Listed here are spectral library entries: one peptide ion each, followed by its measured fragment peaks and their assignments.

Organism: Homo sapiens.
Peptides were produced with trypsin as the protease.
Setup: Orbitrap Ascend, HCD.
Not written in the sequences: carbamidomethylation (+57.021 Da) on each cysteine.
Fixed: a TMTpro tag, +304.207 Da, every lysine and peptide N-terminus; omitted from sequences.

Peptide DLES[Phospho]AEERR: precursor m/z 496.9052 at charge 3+
```text
166.1133/130 (y2++)
172.1077/17
175.1186/104 (y1)
198.1235/24
224.1025/13
226.1180/11
230.6345/95 (y3++)
272.1713/14
314.1924/10 (y2-NH3)
330.6742/31 (y5++)
331.2196/21 (y2)
357.6693/18
365.1846/61 (y6-H3PO4++)
387.7191/22
420.2408/111 (b1)
429.7060/17 (y7-H3PO4++)
443.2352/13 (y3-NH3)
447.6959/27
447.7246/15
458.2420/37
460.2621/13 (y3)
461.2928/13
463.9106/29
464.2458/999 (precursor-H3PO4+++)
470.2499/23
477.2431/13
486.2481/234 (y8-H3PO4++)
505.2936/23
533.3253/42 (b2)
572.2770/25 (y4-NH3)
606.2910/11
606.7849/19
608.2975/11
608.8121/20 (b8-H3PO4++)
609.2997/13
609.7925/23
614.7980/19
615.2977/105
615.7975/111
617.3011/38
617.8082/78
618.3057/79
630.2979/12
632.3022/11
662.3677/15 (b3)
669.3292/21
712.3367/16
729.3630/12 (y6-H3PO4)
731.3881/15 (b4-H3PO4)
841.3796/25
858.4044/13 (y7-H3PO4)
931.4675/25 (b6-H3PO4)
954.4658/11
1060.5117/30 (b7-H3PO4)
```
Reliability: very high, 99%

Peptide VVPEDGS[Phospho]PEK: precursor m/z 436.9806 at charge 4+
```text
139.0865/25
167.0812/41
188.6471/40
196.1077/33
199.1074/131 (int(PE-CO))
220.5920/18
224.1027/17
227.0660/12
227.1023/107 (int(PE))
230.1698/31
242.0768/14
248.1934/12
260.1133/34
269.1185/608
279.0971/19
283.1161/13
293.1241/10
296.1237/18
304.2295/15
305.2137/162 (tag ion)
330.2058/18 (y3-H2O++)
333.6397/18
339.2111/35 (y3++)
342.1291/82 (int(PED))
353.1088/14
364.7168/14
373.7216/39 (y4-H3PO4++)
376.2874/217 (a1)
388.2876/27
402.2327/41 (y5-H3PO4++)
403.2793/56
404.1559/19
404.2824/999 (b1)
422.1667/29
440.1770/44
450.1614/41
450.3167/19
451.3196/422 (y1)
468.1718/78
475.3563/24 (a2)
502.3489/17
503.3511/327 (b2)
506.2564/11
515.2614/19
537.2299/25
554.7834/23
562.3517/194 (y2-H2O)
563.7883/58
565.2248/44
572.7938/107 (y8-H3PO4++)
580.3625/106 (y2)
641.3943/16
666.2719/16
677.4151/76 (y3)
694.2666/25
729.4467/14 (b4)
746.4362/14 (y4-H3PO4)
785.4467/16
803.4577/45 (y5-H3PO4)
900.4742/13
918.4846/37 (y6-H3PO4)
970.5151/14 (b7-H3PO4)
984.4432/10
1047.5266/11 (y7-H3PO4)
```
Reliability: very high, 99%

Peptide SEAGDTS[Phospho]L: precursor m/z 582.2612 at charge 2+
```text
125.0708/23
153.0654/46
155.1176/42
171.0761/27
173.0553/26 (int(GD))
173.1281/57
199.0708/18
201.1229/349 (y2-H3PO4)
212.1388/28
230.1695/32
238.0816/19
238.1545/117
244.0924/41 (int(AGD))
258.1443/212
268.0922/34
281.0882/24 (y2-H2O)
284.1599/699
296.6666/27
299.0992/35 (y2)
302.1702/33 (y3-H3PO4)
305.2131/26 (tag ion)
307.1026/20
325.1136/29
392.2459/92 (b1)
399.1870/48
412.1823/34
423.7113/23
438.1971/26
449.7138/25
451.3195/19
456.2082/40
458.7192/54
465.2546/20
467.7231/21
479.2516/120
488.2567/57
492.2588/106
493.2929/40 (a2)
501.2643/216
502.2536/127
503.2789/28 (b2-H2O)
511.2591/57
515.2619/325
521.2887/387 (b2)
524.2669/671
527.2454/27
533.3483/28
564.3297/37 (a3)
574.3148/31 (b3-H2O)
592.3257/302 (b3)
631.3375/43 (b4-H2O)
649.3473/359 (b4)
666.3739/26
692.3900/31
746.3638/28 (b5-H2O)
764.3735/999 (b5)
821.3956/18
837.4263/24 (a6)
846.4198/27
865.4210/87 (b6)
890.4133/24
892.4101/22
916.4319/40
934.4427/197 (b7-H3PO4)
```
Reliability: very high, 99%